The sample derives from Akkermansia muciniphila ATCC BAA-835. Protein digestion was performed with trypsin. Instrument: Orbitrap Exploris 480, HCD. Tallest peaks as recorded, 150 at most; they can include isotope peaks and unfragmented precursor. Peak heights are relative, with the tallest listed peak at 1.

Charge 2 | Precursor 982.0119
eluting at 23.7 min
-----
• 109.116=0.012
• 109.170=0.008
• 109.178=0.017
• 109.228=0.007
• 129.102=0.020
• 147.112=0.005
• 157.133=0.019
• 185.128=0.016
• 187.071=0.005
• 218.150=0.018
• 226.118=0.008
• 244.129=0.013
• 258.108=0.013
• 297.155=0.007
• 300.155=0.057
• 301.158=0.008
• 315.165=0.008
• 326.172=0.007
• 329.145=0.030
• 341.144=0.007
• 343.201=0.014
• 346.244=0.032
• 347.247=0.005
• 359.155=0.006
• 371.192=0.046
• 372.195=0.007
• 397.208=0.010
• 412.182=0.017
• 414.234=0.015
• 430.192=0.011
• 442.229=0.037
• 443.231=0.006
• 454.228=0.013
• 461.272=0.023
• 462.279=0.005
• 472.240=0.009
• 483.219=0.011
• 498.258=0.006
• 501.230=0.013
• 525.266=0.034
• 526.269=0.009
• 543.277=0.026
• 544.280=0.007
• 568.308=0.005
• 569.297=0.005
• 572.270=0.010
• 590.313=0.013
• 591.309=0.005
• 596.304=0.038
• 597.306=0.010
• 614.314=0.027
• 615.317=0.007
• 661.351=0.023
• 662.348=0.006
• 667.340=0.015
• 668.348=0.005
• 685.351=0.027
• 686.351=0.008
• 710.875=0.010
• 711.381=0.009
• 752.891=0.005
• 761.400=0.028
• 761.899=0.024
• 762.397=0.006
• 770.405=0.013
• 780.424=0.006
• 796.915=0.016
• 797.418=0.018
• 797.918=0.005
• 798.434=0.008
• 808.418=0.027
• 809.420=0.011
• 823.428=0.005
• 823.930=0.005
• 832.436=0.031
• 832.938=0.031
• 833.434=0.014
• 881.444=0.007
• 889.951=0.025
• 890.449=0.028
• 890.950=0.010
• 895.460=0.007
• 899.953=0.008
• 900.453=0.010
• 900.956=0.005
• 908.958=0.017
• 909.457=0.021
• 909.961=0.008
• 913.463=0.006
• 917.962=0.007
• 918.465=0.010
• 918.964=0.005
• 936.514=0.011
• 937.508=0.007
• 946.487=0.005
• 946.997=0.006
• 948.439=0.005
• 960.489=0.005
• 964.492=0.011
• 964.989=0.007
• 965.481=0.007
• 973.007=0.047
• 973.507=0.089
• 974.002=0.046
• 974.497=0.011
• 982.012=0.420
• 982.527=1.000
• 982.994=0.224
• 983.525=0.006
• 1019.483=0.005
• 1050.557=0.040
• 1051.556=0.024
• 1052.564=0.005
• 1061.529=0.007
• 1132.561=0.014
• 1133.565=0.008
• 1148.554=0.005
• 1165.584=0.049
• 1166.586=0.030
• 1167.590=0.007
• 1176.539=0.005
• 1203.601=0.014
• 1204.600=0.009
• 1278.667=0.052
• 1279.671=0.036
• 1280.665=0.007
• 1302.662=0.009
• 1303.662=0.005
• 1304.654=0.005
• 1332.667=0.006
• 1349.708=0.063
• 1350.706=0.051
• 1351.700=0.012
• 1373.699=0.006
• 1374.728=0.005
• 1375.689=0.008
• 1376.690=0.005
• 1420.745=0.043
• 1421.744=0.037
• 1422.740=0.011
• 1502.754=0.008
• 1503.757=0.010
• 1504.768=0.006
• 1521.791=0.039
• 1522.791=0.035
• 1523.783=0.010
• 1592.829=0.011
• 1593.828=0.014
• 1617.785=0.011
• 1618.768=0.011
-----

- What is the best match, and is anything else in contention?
  ALDAATAALDNKFAEDKAK [secure]

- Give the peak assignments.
  precursor++ = 982.012 | precursor-H2O++ iso1 = 973.507 | y12 = 1349.708 | b3 = 300.155 | y11 = 1278.667 | y12 iso1 = 1350.706 | y10 = 1165.584 | precursor-H2O++ = 973.007 | precursor-H2O++ iso2 = 974.002 | b4 = 371.192 | y13 = 1420.745 | y9 = 1050.557 | y14 = 1521.791 | b7-H2O = 596.304 | b5 = 442.229 | y13 iso1 = 1421.744 | y11 iso1 = 1279.671 | y14 iso1 = 1522.791 | b6-H2O = 525.266 | y3 = 346.244 | y16++ iso1 = 832.938 | y16++ = 832.436 | y10 iso1 = 1166.586 | y14++ = 761.400 | y17++ iso1 = 890.449 | y7 = 808.418 | b7 = 614.314 | b8 = 685.351 | b6 = 543.277 | y17++ = 889.951 | y9 iso1 = 1051.556 | y14++ iso1 = 761.899 | y4 = 461.272 | y6 = 661.351 | b18++ iso1 = 909.457 | y1-H2O = 129.102 | a2 = 157.133 | y2 = 218.150 | y15++ iso1 = 797.418 | b18++ = 908.958 | y15++ = 796.915 | b2 = 185.128 | b8-H2O = 667.340 | a5 = 414.234 | y16++ iso2 = 833.434 | y15 iso1 = 1593.828 | internal DK = 244.129 | y5 = 590.313 | internal DAA = 258.108 | y12 iso2 = 1351.700 | y7 iso1 = 809.420 | precursor-H2O++ iso3 = 974.497 | y15 = 1592.829 | y8 = 936.514 | b16 = 1617.785 | y13 iso2 = 1422.740 | y17++ iso2 = 890.950 | y14 iso2 = 1523.783 | b15 iso1 = 1503.757 | y13++ = 710.875 | b7-H2O iso1 = 597.306 | b18-H2O++ iso1 = 900.453 | y13++ iso1 = 711.381 | b6-H2O iso1 = 526.269 | b13 = 1302.662 | b18++ iso2 = 909.961 | b9 = 798.434 | b15 = 1502.754 | b8 iso1 = 686.351 | b18-H2O++ = 899.953 | b3 iso1 = 301.158 | internal DKA = 315.165 | b6 iso1 = 544.280 | b4 iso1 = 372.195 | y10 iso2 = 1167.590 | b7 iso1 = 615.317 | y11 iso2 = 1280.665 | y14++ iso2 = 762.397 | b10 = 913.463 | internal DAAT = 359.155 | b9-H2O = 780.424 | b5 iso1 = 443.231 | b14 = 1373.699 | y18++ iso1 = 946.997 | b15 iso2 = 1504.768 | y12-NH3 = 1332.667 | y3 iso1 = 347.247 | y10-NH3 = 1148.554 | b13 iso2 = 1304.654 | b13 iso1 = 1303.662 | y15++ iso2 = 797.918 | y1 = 147.112 | y16-H2O++ iso1 = 823.930 | y18++ = 946.487 | y4 iso1 = 462.279 | y16-H2O++ = 823.428 | y9 iso2 = 1052.564 | b12-H2O++ = 569.297 | b8-H2O iso1 = 668.348 | internal DA = 187.071 | b18-H2O++ iso2 = 900.956 | y14-NH3++ = 752.891

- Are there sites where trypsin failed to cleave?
  No cut occurred after K12 and K17, so the count is 2.

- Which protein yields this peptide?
  Secreted protein (Amuc_1767, B2UMM9), residues 203 to 221.

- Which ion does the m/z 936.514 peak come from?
  Ion: y8. m/z: 936.514. Corresponds to the last 8 residues (KFAEDKAK), charge 1+.

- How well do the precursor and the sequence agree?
  The theoretical value, m/z 982.0102, yields a relative error of +1.7 ppm.